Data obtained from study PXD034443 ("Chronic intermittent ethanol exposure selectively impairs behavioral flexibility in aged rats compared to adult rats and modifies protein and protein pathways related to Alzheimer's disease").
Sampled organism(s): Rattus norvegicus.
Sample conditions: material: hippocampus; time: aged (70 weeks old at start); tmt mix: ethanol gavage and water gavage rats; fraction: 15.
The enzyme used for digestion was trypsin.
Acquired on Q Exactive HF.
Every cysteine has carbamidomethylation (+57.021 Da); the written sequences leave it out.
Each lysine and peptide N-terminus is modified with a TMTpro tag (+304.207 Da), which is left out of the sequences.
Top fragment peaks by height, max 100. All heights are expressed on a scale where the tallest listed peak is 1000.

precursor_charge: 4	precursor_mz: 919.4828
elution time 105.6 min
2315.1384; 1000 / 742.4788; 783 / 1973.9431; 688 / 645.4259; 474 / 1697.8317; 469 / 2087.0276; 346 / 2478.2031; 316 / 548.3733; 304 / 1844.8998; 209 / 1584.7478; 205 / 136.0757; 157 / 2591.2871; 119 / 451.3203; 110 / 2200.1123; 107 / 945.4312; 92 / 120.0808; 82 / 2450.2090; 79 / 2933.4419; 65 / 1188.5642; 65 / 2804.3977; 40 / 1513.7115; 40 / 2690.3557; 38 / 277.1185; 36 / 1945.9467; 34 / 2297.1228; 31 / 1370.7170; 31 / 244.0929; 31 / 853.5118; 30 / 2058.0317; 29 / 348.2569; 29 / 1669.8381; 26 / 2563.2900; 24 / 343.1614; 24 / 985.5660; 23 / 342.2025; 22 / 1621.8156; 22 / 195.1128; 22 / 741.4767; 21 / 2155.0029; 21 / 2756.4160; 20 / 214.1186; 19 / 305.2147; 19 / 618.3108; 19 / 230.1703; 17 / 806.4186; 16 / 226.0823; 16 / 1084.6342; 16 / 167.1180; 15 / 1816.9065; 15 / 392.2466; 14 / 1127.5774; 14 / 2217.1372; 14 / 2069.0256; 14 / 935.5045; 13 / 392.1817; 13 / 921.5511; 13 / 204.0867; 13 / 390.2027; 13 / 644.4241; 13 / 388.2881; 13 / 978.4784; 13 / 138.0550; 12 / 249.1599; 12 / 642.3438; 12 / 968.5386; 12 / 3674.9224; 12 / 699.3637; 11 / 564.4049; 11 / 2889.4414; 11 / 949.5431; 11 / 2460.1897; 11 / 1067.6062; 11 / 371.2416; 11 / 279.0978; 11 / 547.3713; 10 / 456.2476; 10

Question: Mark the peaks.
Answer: 451.3203 y1 +K; 548.3733 y2 +P; 645.4259 y3 +P; 742.4788 y4 +P; 985.5660 y6 +NE; 1084.6342 y7 +V; 392.2466 b1 +S; 642.3438 b3 +SY; 699.3637 b4 +G; 945.4312 b6 +MD; 1188.5642 b8 +SR; 1513.7115 b11 +PPM; 1584.7478 b12 +A; 1697.8317 b13 +I; 1844.8998 b14 +F; 1973.9431 b15 +E; 2087.0276 b16 +L; 2200.1123 b17 +L; 2315.1384 b18 +D; 2478.2031 b19 +Y; 2591.2871 b20 +I; 2690.3557 b21 +V; 2804.3977 b22 +N; 2933.4419 b23 +E; 853.5118 y5-H2O; 968.5386 y6-NH3; 1067.6062 y7-NH3; 978.4784 b15-H2O²⁺; 2069.0256 b16-H2O; 2297.1228 b18-H2O; 2460.1897 b19-H2O; 1669.8381 a13; 1816.9065 a14; 1945.9467 a15; 2450.2090 a19; 2563.2900 a20; 3674.9224 precursor; 167.1180 int. PP-CO; 195.1128 int. PP; 214.1186 int. VN; 226.0823 int. NE-H2O; 244.0929 int. NE; 277.1185 int. FE; 279.0978 int. DY; 342.2025 int. LLD; 343.1614 int. VNE; 390.2027 int. IFE; 392.1817 int. LDY; 456.2476 int. IVNE; 120.0808 immonium F; 136.0757 immonium Y; 305.2147 cleaved tag

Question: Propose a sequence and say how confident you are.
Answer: SSYGMDSRPPMAIFELLDYIVNEPPPK
Confidence in the match: 99%